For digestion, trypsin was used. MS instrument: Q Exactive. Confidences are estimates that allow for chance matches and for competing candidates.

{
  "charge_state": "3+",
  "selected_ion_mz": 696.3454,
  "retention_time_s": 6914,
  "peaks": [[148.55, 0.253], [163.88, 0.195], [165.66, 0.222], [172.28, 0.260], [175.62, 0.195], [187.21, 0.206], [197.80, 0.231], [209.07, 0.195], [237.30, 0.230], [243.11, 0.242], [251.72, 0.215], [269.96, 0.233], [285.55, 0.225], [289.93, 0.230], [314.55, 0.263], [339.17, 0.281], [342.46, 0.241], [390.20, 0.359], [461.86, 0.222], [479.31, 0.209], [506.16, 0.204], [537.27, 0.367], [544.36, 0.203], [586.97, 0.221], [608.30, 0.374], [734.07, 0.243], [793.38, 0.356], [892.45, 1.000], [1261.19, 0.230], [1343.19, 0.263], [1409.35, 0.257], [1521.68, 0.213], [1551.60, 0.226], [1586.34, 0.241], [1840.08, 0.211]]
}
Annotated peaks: 243.11 [b2], 339.17 [b3-NH3], 390.20 [y4], 537.27 [y5], 608.30 [y6], 793.38 [y8], 892.45 [y9]
Leading candidate: QNLASSFVNSFVNAAFGADK (good)
PTMs: none; Calculated monoisotopic mass: 2086.0120 Da; Error: +1.2 ppm; Explained intensity: 32%; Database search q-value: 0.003; Neutral mass: 2086.014 Da; Order taken from the database: Q1-N2, L3-F11, N13-A14, G17-K20